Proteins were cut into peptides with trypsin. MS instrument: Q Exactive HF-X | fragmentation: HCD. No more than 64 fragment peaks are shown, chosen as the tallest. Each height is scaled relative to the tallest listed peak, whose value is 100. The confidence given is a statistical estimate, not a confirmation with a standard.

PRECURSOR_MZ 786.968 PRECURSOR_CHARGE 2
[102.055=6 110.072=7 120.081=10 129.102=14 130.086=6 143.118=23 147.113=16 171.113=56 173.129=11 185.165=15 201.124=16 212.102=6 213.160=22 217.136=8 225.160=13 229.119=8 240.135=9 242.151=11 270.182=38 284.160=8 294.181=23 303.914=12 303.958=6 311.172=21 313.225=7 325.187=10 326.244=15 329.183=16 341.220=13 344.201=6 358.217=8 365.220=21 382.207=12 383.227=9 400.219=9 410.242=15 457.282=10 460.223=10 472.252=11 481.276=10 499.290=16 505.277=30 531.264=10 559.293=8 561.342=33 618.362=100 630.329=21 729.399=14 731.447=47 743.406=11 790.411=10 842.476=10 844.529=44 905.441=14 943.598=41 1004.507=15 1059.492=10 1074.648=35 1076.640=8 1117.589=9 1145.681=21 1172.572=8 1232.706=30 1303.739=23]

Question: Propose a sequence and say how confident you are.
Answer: VAVASAMVLLGPVAFK
Assignment confidence: 0.90

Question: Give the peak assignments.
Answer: F immonium = 120.081; y1-H2O = 129.102; y1-NH3 = 130.086; a2 = 143.118; y1 = 147.113; b2 = 171.113; int. VL-CO = 185.165; int. VL = 213.160; int. AVA = 242.151; b3 = 270.182; y2 = 294.181; a4 = 313.225; int. GPVA = 325.187; int. VLL = 326.244; int. AVAS = 329.183; b4 = 341.220; int. MVL = 344.201; y3 = 365.220; b5-H2O = 410.242; int. MVLL = 457.282; b6-H2O = 481.276; b6 = 499.290; y5 = 561.342; y6 = 618.362; b7 = 630.329; b8 = 729.399; y7 = 731.447; b9 = 842.476; y8 = 844.529; y9 = 943.598; y10 = 1074.648; y11 = 1145.681; y12 = 1232.706; y13 = 1303.739

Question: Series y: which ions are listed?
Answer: y1, y2, y3, y5, y6, y7, y8, y9, y10, y11, y12 and y13.

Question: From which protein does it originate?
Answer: Molybdenum cofactor biosynthesis protein 1 (Mocs1, Q5RKZ7), residues 505 to 520.

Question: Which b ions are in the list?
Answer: b2, b3, b4, b6, b7, b8 and b9.